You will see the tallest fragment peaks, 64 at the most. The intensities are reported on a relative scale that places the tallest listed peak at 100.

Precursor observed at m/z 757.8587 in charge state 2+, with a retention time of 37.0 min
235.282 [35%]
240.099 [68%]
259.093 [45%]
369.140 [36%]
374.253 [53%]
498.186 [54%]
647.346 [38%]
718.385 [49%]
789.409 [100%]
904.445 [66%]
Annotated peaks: y3 +ARK 374.253, y6 +ASD 647.346, y7 +A 718.385, y8 +A 789.409, y9 +D 904.445, b2 +(pyro)-QQ 240.099, b3 +E 369.140, b4 +E 498.186, internal EE 259.093
Top candidate: (pyro)-QQEELDAAASDARK - likely, 75%; else (pyro)-QQEEIDAAASDARK - unlikely, 25%
The sequence fits with Ile and with Leu.
Precursor neutral mass: 1513.703 Da

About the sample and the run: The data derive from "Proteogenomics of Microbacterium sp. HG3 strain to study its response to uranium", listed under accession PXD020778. The analysed material came from Microbacterium sp. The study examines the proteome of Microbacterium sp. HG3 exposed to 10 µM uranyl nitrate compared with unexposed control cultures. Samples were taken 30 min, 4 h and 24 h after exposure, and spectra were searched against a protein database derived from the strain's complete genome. The sample: strain: HG3. Enzyme used for proteolysis: trypsin. Analysis was carried out on Q Exactive HF.